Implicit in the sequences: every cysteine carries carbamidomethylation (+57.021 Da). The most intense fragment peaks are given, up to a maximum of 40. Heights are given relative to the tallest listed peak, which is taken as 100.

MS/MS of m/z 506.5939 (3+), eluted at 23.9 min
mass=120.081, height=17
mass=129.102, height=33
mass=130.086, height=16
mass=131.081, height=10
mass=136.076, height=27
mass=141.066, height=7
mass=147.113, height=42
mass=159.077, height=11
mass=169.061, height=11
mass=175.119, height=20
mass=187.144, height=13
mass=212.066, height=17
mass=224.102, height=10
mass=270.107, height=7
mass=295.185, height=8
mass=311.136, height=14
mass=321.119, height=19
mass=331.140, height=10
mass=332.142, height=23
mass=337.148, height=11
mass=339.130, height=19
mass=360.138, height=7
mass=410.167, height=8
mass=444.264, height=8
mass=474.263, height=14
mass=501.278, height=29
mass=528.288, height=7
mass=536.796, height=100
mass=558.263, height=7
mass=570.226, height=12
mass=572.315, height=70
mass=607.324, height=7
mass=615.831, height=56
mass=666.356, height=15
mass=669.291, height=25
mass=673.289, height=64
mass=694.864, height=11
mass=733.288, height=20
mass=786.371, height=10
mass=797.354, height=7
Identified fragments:
159.077,a2+
169.061,b2-H2O+
175.119,y1+
270.107,b3-H2O+
474.263,y4+
501.278,y9++
528.288,y10-NH3++
536.796,y10++
572.315,y11++
607.324,y12-NH3++
615.831,y12++
666.356,y13++
694.864,y14++
Peptide: EGTSAANSGLRPTTR
Confidence: very high
Monoisotopic mass: 1516.7594 Da
Bonds covered: 8 of 14
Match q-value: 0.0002
From protein: Serine type protease, similar to Protease Do-like 1, chloroplast (Esi_0142_0050, D7FK95)
Neutral mass: 1516.760 Da
Further peaks fit a co-eluting peptide: TREGNDLYM[Oxidation]EM[Oxidation]K (3+), giving y1+ 147.113, b5+ 558.263, y4+ 570.226, b6+ 673.289, y5+ 733.288, b7+ 786.371

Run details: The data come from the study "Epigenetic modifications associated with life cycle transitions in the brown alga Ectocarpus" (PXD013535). The material is from Ectocarpus siliculosus. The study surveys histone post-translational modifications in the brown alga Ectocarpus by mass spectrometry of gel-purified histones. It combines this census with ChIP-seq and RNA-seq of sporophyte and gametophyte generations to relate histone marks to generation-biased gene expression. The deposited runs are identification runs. The sample: strain: Ec32; material: histones from isolated nuclei; extract: acid-extracted histones, SDS-PAGE gel band, protease digest. Digested with trypsin. The instrument was Q Exactive HF-X, and the fragmentation method was HCD.